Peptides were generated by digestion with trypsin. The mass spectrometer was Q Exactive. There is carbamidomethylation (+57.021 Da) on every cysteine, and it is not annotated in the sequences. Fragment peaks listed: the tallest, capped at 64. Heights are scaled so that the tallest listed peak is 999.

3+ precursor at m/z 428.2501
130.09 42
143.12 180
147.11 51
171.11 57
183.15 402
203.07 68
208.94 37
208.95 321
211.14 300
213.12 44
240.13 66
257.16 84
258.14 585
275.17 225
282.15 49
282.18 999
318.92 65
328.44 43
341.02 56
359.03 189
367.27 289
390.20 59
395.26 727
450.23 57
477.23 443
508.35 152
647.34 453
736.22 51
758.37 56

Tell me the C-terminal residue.
K = lysine.

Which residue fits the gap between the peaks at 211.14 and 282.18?
Observed 71.04, residue mass 71.04, matched to alanine (A).

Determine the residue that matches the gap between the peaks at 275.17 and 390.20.
The step is 115.03; aspartate (D) has residue mass 115.03 and matches it.

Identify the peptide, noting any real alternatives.
1. PIAILQGLSDQK	99%

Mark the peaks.
| m/z | ion |
|---|---|
| 147.11 | y1 +K |
| 275.17 | y2 +Q |
| 390.20 | y3 +D |
| 477.23 | y4 +S |
| 647.34 | y6 +GL |
| 211.14 | b2 +PI |
| 282.18 | b3 +A |
| 395.26 | b4 +I |
| 508.35 | b5 +L |
| 130.09 | y1-17 |
| 257.16 | y2-18 |
| 258.14 | y2-17 |
| 758.37 | y7-17 |
| 183.15 | a2 |
| 367.27 | a4 |
| 143.12 | int. GL-28 |
| 171.11 | int. GL |
| 203.07 | int. SD |

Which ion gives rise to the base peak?
The ion b3 gives the peak at m/z 282.18; it corresponds to the first 3 residues (PIA), charge 1+.

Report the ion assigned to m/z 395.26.
mz=395.26; ion=b4; description=the first 4 residues (PIAI), charge 1+

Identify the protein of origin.
Titin (Ttn, A2ASS6), residues 2361 to 2372.